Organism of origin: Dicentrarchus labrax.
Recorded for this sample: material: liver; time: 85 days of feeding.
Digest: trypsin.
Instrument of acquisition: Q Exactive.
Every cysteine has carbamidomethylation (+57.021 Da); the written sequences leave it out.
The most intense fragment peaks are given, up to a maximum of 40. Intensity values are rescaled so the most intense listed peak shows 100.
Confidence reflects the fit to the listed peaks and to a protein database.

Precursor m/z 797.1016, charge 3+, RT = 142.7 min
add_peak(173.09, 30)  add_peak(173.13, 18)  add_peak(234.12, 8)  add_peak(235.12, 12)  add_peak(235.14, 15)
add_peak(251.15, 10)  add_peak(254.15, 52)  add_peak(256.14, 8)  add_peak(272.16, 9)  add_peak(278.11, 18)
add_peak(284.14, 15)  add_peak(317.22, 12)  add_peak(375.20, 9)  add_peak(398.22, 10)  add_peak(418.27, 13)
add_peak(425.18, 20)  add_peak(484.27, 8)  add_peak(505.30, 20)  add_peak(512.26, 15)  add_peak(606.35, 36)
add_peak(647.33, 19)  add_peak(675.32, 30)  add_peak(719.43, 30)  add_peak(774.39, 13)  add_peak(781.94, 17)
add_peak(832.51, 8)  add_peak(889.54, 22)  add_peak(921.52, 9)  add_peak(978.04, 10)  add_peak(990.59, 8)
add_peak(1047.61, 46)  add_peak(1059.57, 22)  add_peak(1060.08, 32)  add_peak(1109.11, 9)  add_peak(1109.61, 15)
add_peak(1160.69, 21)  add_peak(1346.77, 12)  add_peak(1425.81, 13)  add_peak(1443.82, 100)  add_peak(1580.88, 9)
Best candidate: ATVYNFLHPWLGTGLLTSTGLK (99%)
Modified residues: none; Formula: C113H173N27O30; Calculated mass: 2388.2842 Da; Error: -0.5 ppm; Source protein: Cytochrome P450 4V2 (LOC127354052, A0A8C4INV9); Neutral mass: 2388.283 Da
Matched peaks: 317.22 (y3); 418.27 (y4); 505.30 (y5); 606.35 (y6); 719.43 (y7); 832.51 (y8); 889.54 (y9); 990.59 (y10); 1047.61 (y11); 1160.69 (y12); 1346.77 (y13); 1443.82 (y14); 1580.88 (y15); 978.04 (y18^2); 1059.57 (y19^2); 1109.11 (y20^2); 173.09 (b2); 272.16 (b3); 1425.81 (y14-H2O); 781.94 (y15-H2O^2); 254.15 (b3-H2O); 235.12 (int. HP); 251.15 (int. LH); 256.14 (int. PW-CO); 278.11 (int. YN); 284.14 (int. PW); 375.20 (int. NFL); 398.22 (int. FLH); 425.18 (int. YNF); 512.26 (int. NFLH); 1060.08 (y19^2 13C); 1109.61 (y20^2 13C)